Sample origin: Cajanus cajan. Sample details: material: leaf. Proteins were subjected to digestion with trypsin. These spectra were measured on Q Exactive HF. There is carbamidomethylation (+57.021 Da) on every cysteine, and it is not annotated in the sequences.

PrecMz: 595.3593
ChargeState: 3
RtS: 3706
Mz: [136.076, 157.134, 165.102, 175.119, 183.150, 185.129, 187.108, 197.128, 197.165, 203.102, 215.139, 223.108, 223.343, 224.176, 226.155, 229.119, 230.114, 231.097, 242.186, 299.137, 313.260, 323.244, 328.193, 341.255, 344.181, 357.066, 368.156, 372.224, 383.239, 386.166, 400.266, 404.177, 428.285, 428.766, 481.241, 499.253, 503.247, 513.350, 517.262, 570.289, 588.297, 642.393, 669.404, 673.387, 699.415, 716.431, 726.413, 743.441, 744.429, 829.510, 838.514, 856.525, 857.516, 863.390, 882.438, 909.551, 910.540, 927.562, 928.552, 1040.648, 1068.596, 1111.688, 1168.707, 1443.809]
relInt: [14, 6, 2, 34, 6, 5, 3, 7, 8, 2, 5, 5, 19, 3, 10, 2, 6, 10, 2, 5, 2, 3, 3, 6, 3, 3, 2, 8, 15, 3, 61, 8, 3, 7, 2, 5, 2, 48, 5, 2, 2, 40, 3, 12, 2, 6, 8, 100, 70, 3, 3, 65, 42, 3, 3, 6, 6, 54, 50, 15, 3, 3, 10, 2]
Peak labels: 175.119 = y1 +R, 400.266 = y3 +PK, 513.350 = y4 +I, 642.393 = y5 +E, 743.441 = y6 +T, 372.224 = y6²⁺, 856.525 = y7 +L, 428.766 = y7²⁺, 927.562 = y8 +A, 1040.648 = y9 +L, 1111.688 = y10 +A, 1168.707 = y11 +G, 1443.809 = y14 +SST, 242.186 = b2 +KI, 341.255 = b3 +V, 428.285 = b4 +S, 673.387 = b7 +STG, 744.429 = b8 +A, 857.516 = b9 +L, 928.552 = b10 +A, 383.239 = y3-NH3, 838.514 = y7-H2O, 909.551 = y8-H2O, 224.176 = b2-H2O, 323.244 = b3-H2O, 328.193 = b7-H2O²⁺, 726.413 = b8-H2O, 910.540 = b10-H2O, 313.260 = a3, 716.431 = a8, 829.510 = a9, 157.134 = internal AL-CO, 185.129 = internal AL, 187.108 = internal VS, 197.128 = internal LT-H2O, 203.102 = internal TE-CO, 215.139 = internal LT, 226.155 = internal PK, 230.114 = internal TGA, 231.097 = internal TE, 344.181 = internal LTE
ID: KIVSSTGALALTEIPKR
Confidence: secure, 99%
PTMs: none; Molecular formula: C79H142N22O24; Calculated monoisotopic mass: 1783.0567 Da; Intensity explained: 87%; Protein match: dihydrolipoyl dehydrogenase (KK1_025543, A0A151SCV7); Residues: 193-209; Residues whose order the peaks leave open: K1-I2, S5-T6, P15-K16